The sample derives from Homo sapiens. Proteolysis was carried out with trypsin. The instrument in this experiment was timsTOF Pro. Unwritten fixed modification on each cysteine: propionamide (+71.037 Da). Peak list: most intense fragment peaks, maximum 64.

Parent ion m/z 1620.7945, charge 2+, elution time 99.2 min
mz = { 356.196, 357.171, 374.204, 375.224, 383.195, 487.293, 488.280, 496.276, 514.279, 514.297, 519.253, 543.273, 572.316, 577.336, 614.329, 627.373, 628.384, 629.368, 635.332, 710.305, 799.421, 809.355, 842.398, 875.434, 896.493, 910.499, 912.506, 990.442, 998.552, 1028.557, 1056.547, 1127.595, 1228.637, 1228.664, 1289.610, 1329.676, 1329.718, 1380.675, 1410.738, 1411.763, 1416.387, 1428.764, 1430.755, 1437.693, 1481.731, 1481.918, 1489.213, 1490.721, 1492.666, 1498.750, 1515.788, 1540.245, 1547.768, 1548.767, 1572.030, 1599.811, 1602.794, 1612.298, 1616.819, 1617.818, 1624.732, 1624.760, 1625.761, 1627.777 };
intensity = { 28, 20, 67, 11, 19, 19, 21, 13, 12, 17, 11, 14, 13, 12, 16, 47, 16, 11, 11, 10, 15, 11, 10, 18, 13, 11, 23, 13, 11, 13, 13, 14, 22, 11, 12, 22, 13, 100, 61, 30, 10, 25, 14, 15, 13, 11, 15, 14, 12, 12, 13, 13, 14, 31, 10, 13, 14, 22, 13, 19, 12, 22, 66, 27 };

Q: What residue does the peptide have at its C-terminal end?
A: Residue: glutamine (Q).

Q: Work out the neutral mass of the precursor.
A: 3239.574 Da, the result of (m/z minus 1.00728) times 2.

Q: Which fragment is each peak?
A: 357.171: y_3-NH3 | 374.204: y_3 | 383.195: b_4-H2O | 487.293: y_4 | 496.276: b_5-H2O | 514.279: b_5 | 627.373: b_6 | 799.421: b_8 | 875.434: y_7 | 912.506: b_9 | 990.442: y_8 | 1127.595: b_11 | 1228.637: b_12 | 1329.676: b_13 | 1380.675: y_12 | 1410.738: b_14-H2O | 1428.764: b_14 | 1498.750: b_15-NH3 | 1515.788: b_15 | 1599.811: b_16-NH3 | 1612.298: precursor-NH3++ | 1616.819: b_16 | 1617.818: b_16 M+1 | 1624.760: y_14

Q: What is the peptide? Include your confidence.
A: EALSIIGDINTTTVSTPM[Oxidation]PPPVDDSWLQVQ (fairly high, 90%) / EALSIIGDINTTTVSTP[Oxidation]MPPPVDDSWLQVQ (very low, 10%)